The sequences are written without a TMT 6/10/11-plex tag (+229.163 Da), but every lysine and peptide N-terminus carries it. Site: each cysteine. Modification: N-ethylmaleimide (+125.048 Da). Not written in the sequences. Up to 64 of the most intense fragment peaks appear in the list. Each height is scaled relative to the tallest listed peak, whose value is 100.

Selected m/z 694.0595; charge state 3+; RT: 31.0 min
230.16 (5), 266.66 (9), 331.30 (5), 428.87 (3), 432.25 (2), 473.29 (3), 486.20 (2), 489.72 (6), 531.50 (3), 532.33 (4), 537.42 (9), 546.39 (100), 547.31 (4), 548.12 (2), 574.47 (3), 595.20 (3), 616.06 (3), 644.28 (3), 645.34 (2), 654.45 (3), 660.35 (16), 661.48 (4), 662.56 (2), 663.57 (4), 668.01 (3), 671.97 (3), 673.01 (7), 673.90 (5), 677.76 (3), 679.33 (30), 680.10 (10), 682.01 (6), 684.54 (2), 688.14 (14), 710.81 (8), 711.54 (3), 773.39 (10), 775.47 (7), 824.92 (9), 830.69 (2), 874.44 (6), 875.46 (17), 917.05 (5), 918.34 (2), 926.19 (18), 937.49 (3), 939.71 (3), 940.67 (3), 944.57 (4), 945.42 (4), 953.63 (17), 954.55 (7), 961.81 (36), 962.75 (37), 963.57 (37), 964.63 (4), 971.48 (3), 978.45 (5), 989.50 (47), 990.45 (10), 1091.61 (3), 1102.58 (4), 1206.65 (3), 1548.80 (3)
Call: TTVEITDISTEEKR
Estimated confidence: 99%
PTMs: only the fixed ones
Molecular formula: C83[13C]8H156N20[15N]2O32
Calculated monoisotopic mass: 2079.1465 Da
Mass error: +4.9 ppm
Bonds covered: 9 of 13
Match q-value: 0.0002
Protein: Interferon-induced very large GTPase 1 (Gvin1, Q80SU7)
Protein positions: 761-774
Protein's organism: Mus musculus
Stretches of unproven order: V3-E4, S9-E12
Peak identities:
230.16 5 ?
266.66 9 y2++
331.30 5 ?
428.87 3 ?
432.25 2 b2+
473.29 3 ?
486.20 2 b7-H2O++
489.72 6 y6++
531.50 3 ?
532.33 4 y2+
537.42 9 y7-H2O++
546.39 100 y7++
547.31 4 ?
548.12 2 ?
574.47 3 ?
595.20 3 ?
616.06 3 ?
644.28 3 ?
645.34 2 ?
654.45 3 y9++
660.35 16 b4+
661.48 4 ?
662.56 2 ?
663.57 4 ?
668.01 3 ?
671.97 3 ?
673.01 7 ?
673.90 5 ?
677.76 3 ?
679.33 30 ?
680.10 10 ?
682.01 6 ?
684.54 2 ?
688.14 14 parent-H2O+++
710.81 8 y10++ or b11++
711.54 3 ?
773.39 10 b5+
775.47 7 ?
824.92 9 y12++
830.69 2 ?
874.44 6 ?
875.46 17 y13++
917.05 5 ?
918.34 2 ?
926.19 18 ?
937.49 3 ?
939.71 3 ?
940.67 3 ?
944.57 4 b13-H2O++
945.42 4 ?
953.63 17 b13++
954.55 7 ?
961.81 36 ?
962.75 37 ?
963.57 37 ?
964.63 4 ?
971.48 3 b7-H2O+
978.45 5 y6+
989.50 47 b7+
990.45 10 b7+ isotope
1091.61 3 y7+
1102.58 4 b8+
1206.65 3 y8+
1548.80 3 b12+

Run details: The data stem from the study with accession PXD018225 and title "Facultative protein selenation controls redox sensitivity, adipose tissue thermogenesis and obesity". Sampled organism(s): Mus musculus. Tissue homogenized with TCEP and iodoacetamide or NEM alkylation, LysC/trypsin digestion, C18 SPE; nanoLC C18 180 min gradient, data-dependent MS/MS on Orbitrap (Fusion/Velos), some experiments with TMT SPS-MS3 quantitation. Digestion: trypsin. Spectra from LTQ Orbitrap Velos, fragmentation method CID. Expect fragment mass errors of up to 0.5 m/z.